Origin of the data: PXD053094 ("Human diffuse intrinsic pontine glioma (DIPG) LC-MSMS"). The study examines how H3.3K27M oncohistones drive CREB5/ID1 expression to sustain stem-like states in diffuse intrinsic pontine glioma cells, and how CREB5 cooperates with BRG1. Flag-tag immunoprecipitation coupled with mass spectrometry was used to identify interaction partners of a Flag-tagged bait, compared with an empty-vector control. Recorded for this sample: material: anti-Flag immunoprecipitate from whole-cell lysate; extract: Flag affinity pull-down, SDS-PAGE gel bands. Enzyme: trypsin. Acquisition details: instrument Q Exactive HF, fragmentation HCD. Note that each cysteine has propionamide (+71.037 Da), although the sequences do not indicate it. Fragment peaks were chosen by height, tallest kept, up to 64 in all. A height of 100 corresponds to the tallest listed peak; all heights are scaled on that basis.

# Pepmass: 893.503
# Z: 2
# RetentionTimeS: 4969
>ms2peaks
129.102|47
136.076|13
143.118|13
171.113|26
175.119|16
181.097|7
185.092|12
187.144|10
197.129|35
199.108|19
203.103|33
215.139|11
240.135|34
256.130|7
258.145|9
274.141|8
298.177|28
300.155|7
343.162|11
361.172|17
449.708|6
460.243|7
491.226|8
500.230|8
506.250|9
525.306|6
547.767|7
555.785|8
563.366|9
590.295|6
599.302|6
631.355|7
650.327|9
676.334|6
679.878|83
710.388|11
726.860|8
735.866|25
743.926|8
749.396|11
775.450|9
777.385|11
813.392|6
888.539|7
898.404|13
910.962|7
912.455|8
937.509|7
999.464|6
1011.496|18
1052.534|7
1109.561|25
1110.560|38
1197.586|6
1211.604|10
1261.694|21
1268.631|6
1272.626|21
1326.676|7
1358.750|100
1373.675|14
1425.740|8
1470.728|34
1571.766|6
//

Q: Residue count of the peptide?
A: The peptide is 15 residues long.

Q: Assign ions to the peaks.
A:
175.119 → y1 +R
563.366 → y4 +FIK
775.450 → y6 +PD
888.539 → y7 +L
1261.694 → y10 +PFE
631.355 → y10 2+
1358.750 → y11 +P
679.878 → y11 2+
743.926 → y12 2+ +K
171.113 → b2 +GI
300.155 → b3 +E
525.306 → b5 +KP
143.118 → a2

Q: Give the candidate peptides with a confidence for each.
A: GIEKPPFELPDFIKR
Match confidence: 99%